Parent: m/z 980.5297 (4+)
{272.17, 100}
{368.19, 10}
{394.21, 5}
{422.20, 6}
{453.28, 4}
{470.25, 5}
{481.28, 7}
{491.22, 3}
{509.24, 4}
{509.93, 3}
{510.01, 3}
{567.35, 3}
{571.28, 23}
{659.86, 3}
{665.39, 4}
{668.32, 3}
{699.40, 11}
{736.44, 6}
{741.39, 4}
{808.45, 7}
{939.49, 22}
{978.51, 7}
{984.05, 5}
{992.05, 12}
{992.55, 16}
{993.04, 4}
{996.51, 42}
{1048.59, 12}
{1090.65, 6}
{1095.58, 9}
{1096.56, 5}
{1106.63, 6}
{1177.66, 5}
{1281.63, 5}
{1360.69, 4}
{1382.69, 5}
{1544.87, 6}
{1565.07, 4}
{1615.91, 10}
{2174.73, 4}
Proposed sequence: GPNGLSPEILKPDLIAPGVNILAAWTDAVGPTGLPSDPR
Confidence: 0.90
Precursor error: +0.2 ppm | Intensity explained: 80% | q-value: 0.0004 | From protein: Subtilisin-like protease SBT1.6 (SBT1.6, O49607) | Protein positions: 489-527 | Protein's organism: Arabidopsis thaliana | Residues the ladder does not order: G1-L10, P12-D13, P17-N20, L22-W25, D27-A28, P31-T32, G33-L34, P35-D37, P38-R39
Fragment ions: 272.17: y2, 571.28: y5, 741.39: y7, 939.49: y9, 470.25: y9(2+), 996.51: y10, 1095.58: y11, 1281.63: y13, 1382.69: y14, 978.51: b10, 1106.63: b11, 659.86: b13(2+), 1544.87: b15, 1615.91: b16, 808.45: b16(2+), 992.05: b20(2+), 1048.59: b21(2+), 422.20: b5-NH3, 509.24: b6-NH3, 368.19: internal-PGVN, 481.28: internal-PGVNI, 992.55: b20(2+) M+1

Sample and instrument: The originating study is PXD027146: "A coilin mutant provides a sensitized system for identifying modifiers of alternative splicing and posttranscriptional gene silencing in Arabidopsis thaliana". Sample organism: Arabidopsis thaliana. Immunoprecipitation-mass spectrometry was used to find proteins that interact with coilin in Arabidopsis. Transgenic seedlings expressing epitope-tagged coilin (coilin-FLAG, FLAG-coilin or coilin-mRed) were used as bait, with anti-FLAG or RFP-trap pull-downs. Protease for the digest: trypsin. MS/MS on Q Exactive, fragmentation by HCD.